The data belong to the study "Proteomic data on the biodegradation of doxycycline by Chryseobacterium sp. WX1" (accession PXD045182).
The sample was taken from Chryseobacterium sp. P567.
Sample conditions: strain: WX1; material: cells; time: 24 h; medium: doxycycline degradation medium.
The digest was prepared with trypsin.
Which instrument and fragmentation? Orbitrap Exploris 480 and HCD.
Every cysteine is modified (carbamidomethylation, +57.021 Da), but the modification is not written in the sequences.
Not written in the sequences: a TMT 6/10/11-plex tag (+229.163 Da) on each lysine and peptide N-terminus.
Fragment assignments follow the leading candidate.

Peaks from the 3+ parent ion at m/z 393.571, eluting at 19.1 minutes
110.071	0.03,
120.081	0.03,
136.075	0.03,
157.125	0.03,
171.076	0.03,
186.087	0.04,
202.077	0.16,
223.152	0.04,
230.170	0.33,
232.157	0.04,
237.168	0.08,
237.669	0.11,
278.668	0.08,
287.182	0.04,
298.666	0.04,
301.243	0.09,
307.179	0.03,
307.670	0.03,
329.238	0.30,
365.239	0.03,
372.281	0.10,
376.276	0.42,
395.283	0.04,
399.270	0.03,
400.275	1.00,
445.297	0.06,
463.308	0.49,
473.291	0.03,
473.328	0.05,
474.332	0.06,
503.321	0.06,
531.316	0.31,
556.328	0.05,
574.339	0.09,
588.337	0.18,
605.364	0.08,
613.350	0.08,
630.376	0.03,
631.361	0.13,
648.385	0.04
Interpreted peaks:
- y1 +K, 376.276
- y2 +S, 463.308
- y2++, 232.157
- y4 +GQ, 648.385
- b1 +V, 329.238
- b2 +A, 400.275
- b3 +M, 531.316
- b4 +G, 588.337
- y2-H2O, 445.297
- y2-H2O++, 223.152
- y3-NH3, 574.339
- y3-H2O++, 287.182
- y4-H2O, 630.376
- y4-NH3, 631.361
- a1, 301.243
- a2, 372.281
- a3, 503.321
- internal-GQ, 186.087
- whole tag, 230.170
Ranking:
1. VAMGQSK (confidence 99%)
Mods: only the fixed ones
Molecular formula: C45[13C]8H93N11[15N]2O14S
Calculated mass: 1177.6895 Da
Matched intensity: 77%
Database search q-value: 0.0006